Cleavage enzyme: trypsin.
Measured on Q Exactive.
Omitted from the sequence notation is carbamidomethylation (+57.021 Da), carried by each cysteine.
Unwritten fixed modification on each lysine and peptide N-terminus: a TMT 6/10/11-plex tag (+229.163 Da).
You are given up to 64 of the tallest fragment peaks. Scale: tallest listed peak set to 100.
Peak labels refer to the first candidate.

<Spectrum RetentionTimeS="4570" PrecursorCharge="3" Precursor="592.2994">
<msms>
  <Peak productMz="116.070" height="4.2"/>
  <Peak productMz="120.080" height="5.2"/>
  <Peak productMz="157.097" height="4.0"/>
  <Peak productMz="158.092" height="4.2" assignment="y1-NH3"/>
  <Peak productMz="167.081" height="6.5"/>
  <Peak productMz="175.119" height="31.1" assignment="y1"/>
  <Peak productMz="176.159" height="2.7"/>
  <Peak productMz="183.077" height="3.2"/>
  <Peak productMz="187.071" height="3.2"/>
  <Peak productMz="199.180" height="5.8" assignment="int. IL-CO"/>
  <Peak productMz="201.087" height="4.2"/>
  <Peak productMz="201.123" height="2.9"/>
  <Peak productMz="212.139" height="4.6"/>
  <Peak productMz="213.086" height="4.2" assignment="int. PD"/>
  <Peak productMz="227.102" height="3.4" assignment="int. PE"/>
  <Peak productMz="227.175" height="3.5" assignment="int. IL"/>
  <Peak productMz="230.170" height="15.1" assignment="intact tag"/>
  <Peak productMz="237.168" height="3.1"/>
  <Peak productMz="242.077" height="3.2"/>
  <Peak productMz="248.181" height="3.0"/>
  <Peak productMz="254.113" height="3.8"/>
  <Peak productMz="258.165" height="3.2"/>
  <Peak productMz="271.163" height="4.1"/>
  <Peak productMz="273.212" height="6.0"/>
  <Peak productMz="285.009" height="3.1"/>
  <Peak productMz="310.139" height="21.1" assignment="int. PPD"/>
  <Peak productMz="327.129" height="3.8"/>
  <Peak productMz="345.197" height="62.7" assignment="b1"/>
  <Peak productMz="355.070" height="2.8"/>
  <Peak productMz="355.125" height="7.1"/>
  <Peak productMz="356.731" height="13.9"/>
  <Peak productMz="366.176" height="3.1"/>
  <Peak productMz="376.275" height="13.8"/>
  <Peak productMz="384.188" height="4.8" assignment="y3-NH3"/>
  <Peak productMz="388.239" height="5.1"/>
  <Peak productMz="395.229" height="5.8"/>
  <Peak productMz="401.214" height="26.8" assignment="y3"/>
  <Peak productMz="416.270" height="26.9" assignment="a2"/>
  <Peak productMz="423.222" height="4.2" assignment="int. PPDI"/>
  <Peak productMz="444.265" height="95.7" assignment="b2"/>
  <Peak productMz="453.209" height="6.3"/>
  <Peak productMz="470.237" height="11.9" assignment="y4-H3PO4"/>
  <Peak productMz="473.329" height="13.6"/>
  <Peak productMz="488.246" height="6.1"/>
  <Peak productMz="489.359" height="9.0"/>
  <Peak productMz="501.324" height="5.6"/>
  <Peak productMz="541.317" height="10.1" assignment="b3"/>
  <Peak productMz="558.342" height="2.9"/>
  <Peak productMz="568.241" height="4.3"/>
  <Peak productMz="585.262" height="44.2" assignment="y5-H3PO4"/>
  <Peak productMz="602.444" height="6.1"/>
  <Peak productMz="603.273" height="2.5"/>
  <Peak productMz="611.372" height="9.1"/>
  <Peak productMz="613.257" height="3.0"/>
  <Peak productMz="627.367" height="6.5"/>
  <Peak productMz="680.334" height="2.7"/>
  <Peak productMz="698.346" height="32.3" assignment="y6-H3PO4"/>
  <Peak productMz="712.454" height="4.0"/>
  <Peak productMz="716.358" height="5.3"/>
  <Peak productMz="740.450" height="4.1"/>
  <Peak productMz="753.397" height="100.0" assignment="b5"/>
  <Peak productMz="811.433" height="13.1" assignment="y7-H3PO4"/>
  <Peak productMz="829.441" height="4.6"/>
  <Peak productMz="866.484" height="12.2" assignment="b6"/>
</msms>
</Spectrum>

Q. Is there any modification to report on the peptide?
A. Yes, the peptide carries phosphorylation on S10.

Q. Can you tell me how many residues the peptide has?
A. The peptide is 13 residues long.

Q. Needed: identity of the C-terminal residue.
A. The residue is arginine (R).

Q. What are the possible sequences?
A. DVPPDILLDS[+79.9663]PER
Assignment confidence: 99%

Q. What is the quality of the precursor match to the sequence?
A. Against the calculated m/z of 592.2990, the error is +0.6 ppm.

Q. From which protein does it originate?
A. Nipped-B-like protein (NIPBL, Q6KC79), residues 309 to 321.

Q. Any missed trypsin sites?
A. Zero.